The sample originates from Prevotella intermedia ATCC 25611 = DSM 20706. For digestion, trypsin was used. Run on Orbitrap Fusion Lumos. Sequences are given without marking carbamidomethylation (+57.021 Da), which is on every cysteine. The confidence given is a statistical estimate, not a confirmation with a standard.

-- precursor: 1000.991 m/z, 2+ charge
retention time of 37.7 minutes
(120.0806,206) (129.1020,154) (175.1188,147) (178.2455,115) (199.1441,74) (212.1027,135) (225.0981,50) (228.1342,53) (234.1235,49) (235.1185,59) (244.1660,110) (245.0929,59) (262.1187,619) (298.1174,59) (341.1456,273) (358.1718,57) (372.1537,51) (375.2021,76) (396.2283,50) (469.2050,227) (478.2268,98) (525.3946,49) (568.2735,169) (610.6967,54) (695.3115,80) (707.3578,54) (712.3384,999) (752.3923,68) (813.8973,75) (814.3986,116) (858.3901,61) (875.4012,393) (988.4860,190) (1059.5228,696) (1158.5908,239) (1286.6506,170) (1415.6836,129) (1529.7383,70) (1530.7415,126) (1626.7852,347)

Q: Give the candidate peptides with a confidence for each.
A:
1. FNLPNEQVALYPHSSER (0.99)

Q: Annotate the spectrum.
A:
712.3384	y6
1059.5228	y9
262.1187	b2
875.4012	y7
1626.7852	y14
341.1456	PNE internal
1158.5908	y10
469.2050	PNEQ internal
120.0806	F immonium
988.4860	y8
1286.6506	y11
568.2735	PNEQV internal
175.1188	y1
212.1027	PN internal
1415.6836	y12
1530.7415	y13 isotope
814.3986	y14^2+ isotope
478.2268	y4
695.3115	y6-NH3
375.2021	b3
813.8973	y14^2+
1529.7383	y13
235.1185	PH internal
245.0929	b2-NH3
228.1342	NL internal
372.1537	NEQ internal
225.0981	HS internal
234.1235	a2